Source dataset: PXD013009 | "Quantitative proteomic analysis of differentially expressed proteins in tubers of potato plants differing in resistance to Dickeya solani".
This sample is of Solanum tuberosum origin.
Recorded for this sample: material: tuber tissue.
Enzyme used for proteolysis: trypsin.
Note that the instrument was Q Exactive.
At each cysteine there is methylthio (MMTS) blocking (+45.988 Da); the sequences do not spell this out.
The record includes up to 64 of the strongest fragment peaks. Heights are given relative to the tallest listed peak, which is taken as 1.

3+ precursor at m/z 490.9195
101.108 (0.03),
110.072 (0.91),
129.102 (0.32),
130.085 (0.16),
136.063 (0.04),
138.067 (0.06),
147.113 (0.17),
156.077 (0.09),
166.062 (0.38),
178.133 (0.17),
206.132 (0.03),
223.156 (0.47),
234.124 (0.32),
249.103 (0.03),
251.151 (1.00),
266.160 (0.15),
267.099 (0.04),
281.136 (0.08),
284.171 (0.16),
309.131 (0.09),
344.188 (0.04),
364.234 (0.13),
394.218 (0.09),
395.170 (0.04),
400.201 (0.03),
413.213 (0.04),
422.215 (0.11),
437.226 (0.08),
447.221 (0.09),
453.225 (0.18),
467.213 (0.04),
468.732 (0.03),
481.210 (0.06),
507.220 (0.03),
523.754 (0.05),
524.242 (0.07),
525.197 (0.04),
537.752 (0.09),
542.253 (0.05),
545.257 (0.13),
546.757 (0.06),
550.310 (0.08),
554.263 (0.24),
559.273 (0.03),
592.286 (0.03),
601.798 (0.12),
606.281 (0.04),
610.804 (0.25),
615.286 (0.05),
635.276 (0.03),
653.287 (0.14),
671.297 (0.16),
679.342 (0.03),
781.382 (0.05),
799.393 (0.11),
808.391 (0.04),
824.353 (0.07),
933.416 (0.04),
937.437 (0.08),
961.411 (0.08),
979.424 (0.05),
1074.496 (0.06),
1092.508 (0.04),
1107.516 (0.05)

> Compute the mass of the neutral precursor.
1469.737 Da, the result of (m/z minus 1.00728) times 3.

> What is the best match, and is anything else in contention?
* LHIGGGHKEEEHK, 99%

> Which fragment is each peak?
147.113 y1, 284.171 y2, 413.213 y3, 542.253 y4, 671.297 y5, 799.393 y6, 400.201 y6(2+), 468.732 y7(2+), 1107.516 y10, 554.263 y10(2+), 610.804 y11(2+), 679.342 y12(2+), 453.225 y12(3+), 251.151 b2, 364.234 b3, 129.102 y1-H2O, 130.085 y1-NH3, 266.160 y2-H2O, 524.242 y4-H2O, 653.287 y5-H2O, 781.382 y6-H2O, 545.257 y10-H2O(2+), 601.798 y11-H2O(2+), 223.156 a2, 309.131 int GGGH, 525.197 int EEEH, 101.108 imm K, 110.072 imm H